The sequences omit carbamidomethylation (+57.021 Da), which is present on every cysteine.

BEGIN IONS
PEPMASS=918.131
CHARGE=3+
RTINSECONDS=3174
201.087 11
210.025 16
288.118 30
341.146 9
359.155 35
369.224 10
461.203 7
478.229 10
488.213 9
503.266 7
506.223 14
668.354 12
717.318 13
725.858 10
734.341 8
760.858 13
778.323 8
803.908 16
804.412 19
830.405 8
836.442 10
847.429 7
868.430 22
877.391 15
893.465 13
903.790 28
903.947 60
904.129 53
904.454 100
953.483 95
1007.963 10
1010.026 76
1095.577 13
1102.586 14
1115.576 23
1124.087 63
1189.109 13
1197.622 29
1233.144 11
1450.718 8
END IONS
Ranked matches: {"SAEAFGK[Carbamyl]IVAERPGTNSTGPAPMAPPR": "90%"}
Modifications: carbamylation on K7
Share of listed intensity explained: 82%
Backbone bonds with an ion: 14 of 26
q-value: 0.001
Organism: Homo sapiens
Neutral mass: 2751.371 Da
Fragment matches: y3 (369.224); y6 (668.354); y8 (836.442); y9 (893.465); y15 (1450.718); y15^2+ (725.858); y16^2+ (803.908); y17^2+ (868.430); y18^2+ (903.947); y19^2+ (953.483); y20^2+ (1010.026); y21^2+ (1095.577); y22^2+ (1124.087); y23^2+ (1197.622); y24^2+ (1233.144); b3 (288.118); b4 (359.155); b5 (506.223); b7 (734.341); b8 (847.429); y22-17^2+ (1115.576); y23-17^2+ (1189.109); b4-18 (341.146); b5-18 (488.213); b7-17 (717.318); b8-17 (830.405); a5 (478.229); int. AE (201.087); y16^2+ iso1 (804.412); y18^2+ iso1 (904.454)

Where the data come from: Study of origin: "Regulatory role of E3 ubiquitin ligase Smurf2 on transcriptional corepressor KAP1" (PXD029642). The sample under study is from Homo sapiens. The study asks how the E3 ubiquitin ligase SMURF2 binds, ubiquitinates and regulates the transcriptional corepressor KAP1. FLAG-KAP1 was co-expressed in HEK293T cells with wild-type SMURF2, catalytically inactive SMURF2 (CG) or an empty MYC vector. FLAG-KAP1 complexes were immunoprecipitated and analysed by mass spectrometry to define the KAP1 interactome and its ubiquitination. The sample: strain: HEK293T; material: cells; genotype: FLAG-KAP1 overexpression. The digest was prepared with trypsin. Measured on Q Exactive (HCD).